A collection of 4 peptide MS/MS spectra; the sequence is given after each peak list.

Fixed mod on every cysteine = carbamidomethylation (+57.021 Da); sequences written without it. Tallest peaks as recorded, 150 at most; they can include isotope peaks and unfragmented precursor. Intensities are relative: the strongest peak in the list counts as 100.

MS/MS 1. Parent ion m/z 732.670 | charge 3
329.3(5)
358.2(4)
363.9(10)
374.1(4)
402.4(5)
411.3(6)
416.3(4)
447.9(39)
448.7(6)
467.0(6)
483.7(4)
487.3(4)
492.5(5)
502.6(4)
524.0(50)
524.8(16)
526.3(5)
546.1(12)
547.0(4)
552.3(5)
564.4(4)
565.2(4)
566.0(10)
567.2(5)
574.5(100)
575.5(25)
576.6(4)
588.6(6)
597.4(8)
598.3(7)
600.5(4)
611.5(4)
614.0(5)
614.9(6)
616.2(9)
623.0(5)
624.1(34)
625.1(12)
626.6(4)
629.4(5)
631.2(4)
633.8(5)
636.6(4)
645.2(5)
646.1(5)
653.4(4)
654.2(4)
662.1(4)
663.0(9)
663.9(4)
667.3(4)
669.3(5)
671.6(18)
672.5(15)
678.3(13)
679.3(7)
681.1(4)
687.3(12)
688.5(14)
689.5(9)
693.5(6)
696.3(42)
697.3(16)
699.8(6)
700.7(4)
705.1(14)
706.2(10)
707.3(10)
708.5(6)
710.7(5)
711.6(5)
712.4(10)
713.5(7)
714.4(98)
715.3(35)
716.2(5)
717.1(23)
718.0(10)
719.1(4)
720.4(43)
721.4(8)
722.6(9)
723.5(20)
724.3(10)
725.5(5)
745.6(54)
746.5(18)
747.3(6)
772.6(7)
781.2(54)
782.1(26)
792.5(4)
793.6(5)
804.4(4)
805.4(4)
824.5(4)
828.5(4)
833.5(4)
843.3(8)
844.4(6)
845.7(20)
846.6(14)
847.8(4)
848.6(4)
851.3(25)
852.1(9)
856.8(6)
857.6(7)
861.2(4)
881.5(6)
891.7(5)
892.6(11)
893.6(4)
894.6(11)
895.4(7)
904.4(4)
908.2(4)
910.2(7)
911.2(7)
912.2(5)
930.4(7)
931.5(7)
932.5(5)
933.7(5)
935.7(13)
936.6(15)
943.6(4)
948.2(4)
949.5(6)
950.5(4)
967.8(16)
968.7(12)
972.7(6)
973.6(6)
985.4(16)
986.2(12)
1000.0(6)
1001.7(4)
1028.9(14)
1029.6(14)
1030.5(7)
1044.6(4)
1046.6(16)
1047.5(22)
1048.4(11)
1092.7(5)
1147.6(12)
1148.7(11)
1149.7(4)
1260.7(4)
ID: EMDEEAGGEVGPVPAPHYPGR selected as M+2 (99%)
Peak annotations: y3 = 329.3 | y5 = 629.4 | y6(2+) = 363.9 | y8 = 894.6 | y8(2+) = 447.9 | y10(2+) = 546.1 | y11 = 1147.6 | y11(2+) = 574.5 | y12(2+) = 624.1 | y13(2+) = 688.5 | y14(2+) = 717.1 | y15(2+) = 745.6 | y16(2+) = 781.2 | y17(2+) = 845.7 | y19(2+) = 967.8 | b6 = 705.1 | b9 = 948.2 | b10 = 1047.5 | b10(2+) = 524.0 | b5-18 = 616.2 | b6-18 = 687.3 | y8 isotope = 895.4 | b10 isotope = 1048.4 | y11 isotope = 1148.7

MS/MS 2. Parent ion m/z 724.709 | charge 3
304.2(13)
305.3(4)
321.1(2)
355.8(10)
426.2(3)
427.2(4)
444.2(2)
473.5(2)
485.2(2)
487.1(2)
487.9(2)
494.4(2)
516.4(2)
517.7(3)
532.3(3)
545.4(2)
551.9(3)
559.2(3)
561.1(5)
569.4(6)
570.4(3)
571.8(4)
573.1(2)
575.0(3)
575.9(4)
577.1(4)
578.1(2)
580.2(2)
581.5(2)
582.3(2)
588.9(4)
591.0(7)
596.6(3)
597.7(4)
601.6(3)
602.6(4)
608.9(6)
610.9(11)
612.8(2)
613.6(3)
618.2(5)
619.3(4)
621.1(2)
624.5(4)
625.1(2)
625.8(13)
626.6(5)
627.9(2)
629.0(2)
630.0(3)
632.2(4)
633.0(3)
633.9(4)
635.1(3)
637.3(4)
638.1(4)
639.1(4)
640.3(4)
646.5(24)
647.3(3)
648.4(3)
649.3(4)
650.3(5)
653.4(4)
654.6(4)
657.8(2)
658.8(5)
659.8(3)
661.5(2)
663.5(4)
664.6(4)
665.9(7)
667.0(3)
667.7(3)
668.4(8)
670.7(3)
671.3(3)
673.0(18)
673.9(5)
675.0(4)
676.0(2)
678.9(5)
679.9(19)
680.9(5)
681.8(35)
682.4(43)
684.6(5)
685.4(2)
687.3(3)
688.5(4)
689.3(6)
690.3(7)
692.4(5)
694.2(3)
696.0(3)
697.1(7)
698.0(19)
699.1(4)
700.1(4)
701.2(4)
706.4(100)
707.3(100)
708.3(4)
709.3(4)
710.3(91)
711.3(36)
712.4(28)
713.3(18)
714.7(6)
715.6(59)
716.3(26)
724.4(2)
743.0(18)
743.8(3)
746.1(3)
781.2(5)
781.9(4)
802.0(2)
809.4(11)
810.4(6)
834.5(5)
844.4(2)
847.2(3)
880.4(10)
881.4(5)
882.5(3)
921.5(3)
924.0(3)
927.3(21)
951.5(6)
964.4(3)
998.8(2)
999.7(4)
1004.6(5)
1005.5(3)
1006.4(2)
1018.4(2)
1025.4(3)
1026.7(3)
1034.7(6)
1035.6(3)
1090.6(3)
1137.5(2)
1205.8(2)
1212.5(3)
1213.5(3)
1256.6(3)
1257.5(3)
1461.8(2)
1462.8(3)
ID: GGLHIVEQSLWAAVPQYM(+15.99)R selected as M+1 (98%)
Peak annotations: y3 = 485.2 | y5 = 710.3 | y5(2+) = 355.8 | y6 = 809.4 | y7 = 880.4 | y8 = 951.5 | y9 = 1137.5 | y10(2+) = 625.8 | b7 = 706.4 | b8 = 834.5 | b9 = 921.5 | b10 = 1034.7 | b11(2+) = 610.9 | b12(2+) = 646.5 | b13(2+) = 681.8 | b14 = 1461.8 | y2-18 = 304.2 | b13-18(2+) = 673.0 | y5 isotope = 711.3 | y6 isotope = 810.4 | y7 isotope = 881.4 | b10 isotope = 1035.6

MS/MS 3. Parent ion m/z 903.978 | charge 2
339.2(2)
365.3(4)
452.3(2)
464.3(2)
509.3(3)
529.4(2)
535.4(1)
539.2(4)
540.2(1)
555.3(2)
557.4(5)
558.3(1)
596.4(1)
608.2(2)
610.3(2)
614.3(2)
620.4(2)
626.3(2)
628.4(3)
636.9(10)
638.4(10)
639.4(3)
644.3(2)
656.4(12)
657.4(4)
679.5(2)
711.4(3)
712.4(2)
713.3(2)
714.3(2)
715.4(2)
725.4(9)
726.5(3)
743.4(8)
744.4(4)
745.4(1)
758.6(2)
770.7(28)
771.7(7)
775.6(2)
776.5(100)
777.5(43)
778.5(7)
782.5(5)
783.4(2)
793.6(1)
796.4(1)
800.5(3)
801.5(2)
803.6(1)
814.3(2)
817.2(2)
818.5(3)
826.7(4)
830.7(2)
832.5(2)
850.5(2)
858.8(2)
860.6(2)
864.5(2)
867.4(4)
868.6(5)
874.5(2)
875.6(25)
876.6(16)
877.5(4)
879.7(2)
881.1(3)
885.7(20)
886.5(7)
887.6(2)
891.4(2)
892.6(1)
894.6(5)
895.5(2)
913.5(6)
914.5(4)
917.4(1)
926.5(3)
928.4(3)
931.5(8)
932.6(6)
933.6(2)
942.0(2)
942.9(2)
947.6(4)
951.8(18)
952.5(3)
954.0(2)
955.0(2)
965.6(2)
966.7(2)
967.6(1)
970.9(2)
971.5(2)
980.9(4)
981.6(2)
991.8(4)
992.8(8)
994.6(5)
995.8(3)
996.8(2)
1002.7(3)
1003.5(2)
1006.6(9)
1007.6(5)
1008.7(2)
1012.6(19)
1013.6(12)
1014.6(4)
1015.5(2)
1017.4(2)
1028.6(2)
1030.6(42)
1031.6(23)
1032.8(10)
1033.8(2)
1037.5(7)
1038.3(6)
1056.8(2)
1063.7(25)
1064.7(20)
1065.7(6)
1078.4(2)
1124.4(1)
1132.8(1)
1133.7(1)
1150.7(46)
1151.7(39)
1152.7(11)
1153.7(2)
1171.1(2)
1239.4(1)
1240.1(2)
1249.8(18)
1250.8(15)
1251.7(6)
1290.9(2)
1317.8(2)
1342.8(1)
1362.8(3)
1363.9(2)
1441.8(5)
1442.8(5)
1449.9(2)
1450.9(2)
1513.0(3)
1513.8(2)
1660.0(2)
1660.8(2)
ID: GLGESLVSGMVPGSAVAFK selected as M+1 (99%)
Peak annotations: y3 = 365.3 | y4 = 464.3 | y8 = 776.5 | y9 = 875.6 | y10 = 1006.6 | y11 = 1063.7 | y12 = 1150.7 | y13 = 1249.8 | y14 = 1362.8 | y15 = 1449.9 | y17(2+) = 818.5 | b6 = 557.4 | b7 = 656.4 | b8 = 743.4 | b9 = 800.5 | b10 = 931.5 | b11 = 1030.6 | b16 = 1441.8 | b17 = 1513.0 | b4-18 = 339.2 | b7-18 = 638.4 | b9-18 = 782.5 | b10-18 = 913.5 | b11-18 = 1012.6 | a7 = 628.4 | a11 = 1002.7 | b8-18 or y15(2+) = 725.4 | parent-18(2+) = 894.6 | b6 isotope = 558.3 | b7-18 isotope = 639.4 | b7 isotope = 657.4 | b8 isotope = 744.4 | y8 isotope = 777.5 | b9-18 isotope = 783.4 | b9 isotope = 801.5 | y9 isotope = 876.6 | b10-18 isotope = 914.5 | b10 isotope = 932.6 | y10 isotope = 1007.6 | b11-18 isotope = 1013.6 | b11 isotope = 1031.6 | y11 isotope = 1064.7 | y12 isotope = 1151.7 | y13 isotope = 1250.8 | y14 isotope = 1363.9 | b16 isotope = 1442.8 | y15 isotope = 1450.9 | b17 isotope = 1513.8

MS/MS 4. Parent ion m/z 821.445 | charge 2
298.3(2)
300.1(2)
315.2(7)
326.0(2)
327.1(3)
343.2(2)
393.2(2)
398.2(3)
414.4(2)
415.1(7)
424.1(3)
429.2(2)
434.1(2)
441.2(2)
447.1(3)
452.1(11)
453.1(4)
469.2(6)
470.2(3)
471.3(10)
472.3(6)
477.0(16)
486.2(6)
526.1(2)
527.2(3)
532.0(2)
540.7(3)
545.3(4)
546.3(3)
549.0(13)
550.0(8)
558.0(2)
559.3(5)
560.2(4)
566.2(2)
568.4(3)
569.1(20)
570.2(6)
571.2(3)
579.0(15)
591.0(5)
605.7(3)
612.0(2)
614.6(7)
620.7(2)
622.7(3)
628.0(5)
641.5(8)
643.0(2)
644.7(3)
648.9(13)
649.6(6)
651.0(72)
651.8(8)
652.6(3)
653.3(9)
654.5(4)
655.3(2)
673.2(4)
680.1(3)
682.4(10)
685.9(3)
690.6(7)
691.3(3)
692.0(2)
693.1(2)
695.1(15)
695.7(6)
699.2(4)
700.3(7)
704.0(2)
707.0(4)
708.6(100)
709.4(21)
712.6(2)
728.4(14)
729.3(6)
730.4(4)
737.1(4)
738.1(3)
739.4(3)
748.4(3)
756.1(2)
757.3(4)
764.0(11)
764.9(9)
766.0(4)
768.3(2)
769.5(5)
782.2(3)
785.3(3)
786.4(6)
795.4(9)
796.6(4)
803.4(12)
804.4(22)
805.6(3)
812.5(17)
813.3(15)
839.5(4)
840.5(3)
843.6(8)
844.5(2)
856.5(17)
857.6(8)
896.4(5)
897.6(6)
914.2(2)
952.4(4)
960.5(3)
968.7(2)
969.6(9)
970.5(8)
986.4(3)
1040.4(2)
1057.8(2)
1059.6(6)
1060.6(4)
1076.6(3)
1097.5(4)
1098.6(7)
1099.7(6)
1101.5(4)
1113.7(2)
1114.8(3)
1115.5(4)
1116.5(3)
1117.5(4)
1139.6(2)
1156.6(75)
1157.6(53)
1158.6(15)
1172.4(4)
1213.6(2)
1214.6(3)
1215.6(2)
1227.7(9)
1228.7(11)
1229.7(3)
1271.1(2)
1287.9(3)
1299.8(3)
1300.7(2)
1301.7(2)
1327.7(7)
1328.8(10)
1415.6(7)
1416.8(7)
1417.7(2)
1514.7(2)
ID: LIN(+0.98)SDEIQSAVRPAK (98%)
Peak annotations: y3 = 315.2 | y4 = 471.3 | y6 = 641.5 | y7 = 728.4 | y8 = 856.5 | y9 = 969.6 | y10 = 1098.6 | y11 = 1213.6 | y12(2+) = 651.0 | y13 = 1415.6 | y13(2+) = 708.6 | b4 = 429.2 | b6 = 673.2 | b7 = 786.4 | b12 = 1327.7 | b5-17 = 527.2 | b7-18 = 768.3 | b8-18 = 896.4 | parent-18(2+) = 812.5 | y7 isotope = 729.3 | y8 isotope = 857.6 | y10 isotope = 1099.7 | y13 isotope = 1416.8

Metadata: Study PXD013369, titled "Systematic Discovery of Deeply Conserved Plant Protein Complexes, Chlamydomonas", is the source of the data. Organism: Chlamydomonas reinhardtii. Proteolysis: trypsin. Fragment m/z values are accurate only to about 0.5.